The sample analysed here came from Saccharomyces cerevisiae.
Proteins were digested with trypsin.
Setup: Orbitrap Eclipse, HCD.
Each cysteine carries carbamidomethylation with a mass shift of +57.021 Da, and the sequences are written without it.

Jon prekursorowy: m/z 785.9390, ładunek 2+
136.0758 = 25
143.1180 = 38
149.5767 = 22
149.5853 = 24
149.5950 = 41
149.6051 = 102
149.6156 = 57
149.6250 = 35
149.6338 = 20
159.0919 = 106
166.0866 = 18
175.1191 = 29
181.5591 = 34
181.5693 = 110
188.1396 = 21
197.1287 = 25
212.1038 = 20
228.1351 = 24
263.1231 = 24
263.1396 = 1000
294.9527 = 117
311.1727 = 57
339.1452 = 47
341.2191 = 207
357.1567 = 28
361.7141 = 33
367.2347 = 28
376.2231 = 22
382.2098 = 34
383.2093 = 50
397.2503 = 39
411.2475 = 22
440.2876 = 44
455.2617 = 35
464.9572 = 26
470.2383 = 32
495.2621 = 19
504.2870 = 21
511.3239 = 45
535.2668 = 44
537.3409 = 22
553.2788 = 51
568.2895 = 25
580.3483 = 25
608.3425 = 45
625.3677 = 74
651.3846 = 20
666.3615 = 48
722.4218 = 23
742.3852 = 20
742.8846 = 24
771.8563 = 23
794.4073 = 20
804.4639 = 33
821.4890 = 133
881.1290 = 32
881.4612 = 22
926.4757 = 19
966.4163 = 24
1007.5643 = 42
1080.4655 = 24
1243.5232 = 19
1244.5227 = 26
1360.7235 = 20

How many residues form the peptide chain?
Peptide length = 14 residues.

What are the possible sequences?
* GIK[+42.0106]VANPVWSTIPF 95%

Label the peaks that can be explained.
263.1396 is y2 | 341.2191 is b3 | 821.4890 is b8 | 159.0919 is Imm-W | 625.3677 is b6 | 311.1727 is internal-NPV | 383.2093 is internal-PVW | 511.3239 is b5 | 608.3425 is b6-17 | 440.2876 is b4 | 1007.5643 is b9 | 143.1180 is a2 | 455.2617 is internal-K[+42.0106]VAN | 382.2098 is internal-VANP | 804.4639 is b8-17 | 361.7141 is b7^2 | 470.2383 is internal-PVWS | 197.1287 is internal-PV | 722.4218 is b7 | 376.2231 is y3 | 411.2475 is b8^2 | 504.2870 is b9^2 | 212.1038 is internal-NP | 166.0866 is y1

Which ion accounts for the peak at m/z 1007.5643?
m/z 1007.5643 is due to b9, that is, the first 9 residues (GIKVANPVW), charge 1+.

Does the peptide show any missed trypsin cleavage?
Zero.